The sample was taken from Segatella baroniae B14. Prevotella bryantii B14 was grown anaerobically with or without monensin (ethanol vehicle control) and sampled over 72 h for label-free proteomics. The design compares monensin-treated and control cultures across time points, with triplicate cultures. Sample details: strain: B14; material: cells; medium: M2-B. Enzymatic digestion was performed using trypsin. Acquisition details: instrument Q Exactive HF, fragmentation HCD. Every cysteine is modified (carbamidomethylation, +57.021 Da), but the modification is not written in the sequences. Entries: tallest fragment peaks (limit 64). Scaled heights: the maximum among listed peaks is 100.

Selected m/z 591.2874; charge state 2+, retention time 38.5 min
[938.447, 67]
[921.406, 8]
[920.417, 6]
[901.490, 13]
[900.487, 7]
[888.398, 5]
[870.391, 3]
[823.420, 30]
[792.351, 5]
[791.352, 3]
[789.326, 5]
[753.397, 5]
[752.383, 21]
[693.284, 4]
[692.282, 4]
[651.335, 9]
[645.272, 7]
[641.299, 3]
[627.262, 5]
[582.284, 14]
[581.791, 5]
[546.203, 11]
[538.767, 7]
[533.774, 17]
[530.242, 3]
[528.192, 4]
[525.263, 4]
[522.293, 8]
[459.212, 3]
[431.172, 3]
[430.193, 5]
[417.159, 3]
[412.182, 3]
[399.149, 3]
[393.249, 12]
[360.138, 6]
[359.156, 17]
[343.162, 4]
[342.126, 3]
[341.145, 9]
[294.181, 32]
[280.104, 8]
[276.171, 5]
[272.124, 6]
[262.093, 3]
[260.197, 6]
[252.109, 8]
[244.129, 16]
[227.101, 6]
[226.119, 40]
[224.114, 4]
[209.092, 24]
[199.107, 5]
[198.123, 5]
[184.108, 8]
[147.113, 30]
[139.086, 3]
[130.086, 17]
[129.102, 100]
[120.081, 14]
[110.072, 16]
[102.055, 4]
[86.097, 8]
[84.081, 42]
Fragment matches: 147.113 (y1), 294.181 (y2), 393.249 (y3), 522.293 (y4), 651.335 (y5), 752.383 (y6), 823.420 (y7), 938.447 (y8), 533.774 (y9++), 244.129 (b2), 359.156 (b3), 430.193 (b4), 789.326 (b7), 888.398 (b8), 129.102 (y1-H2O), 130.086 (y1-NH3), 276.171 (y2-H2O), 525.263 (y9-NH3++), 226.119 (b2-H2O), 227.101 (b2-NH3), 341.145 (b3-H2O), 342.126 (b3-NH3), 412.182 (b4-H2O), 870.391 (b8-H2O), 582.284 (precursor-H2O++), 360.138 (internal TEE), 417.159 (internal DATE), 84.081 (imm. K-NH3), 102.055 (imm. E), 120.081 (imm. F)
Sequence: DKDATEEVFK
Estimated probability: 0.99
Modifications: none
Molecular formula: C51H80N12O20
Theoretical neutral mass: 1180.5612 Da
Matched intensity: 72%
Organism: Segatella baroniae
Measured neutral mass: 1180.560 Da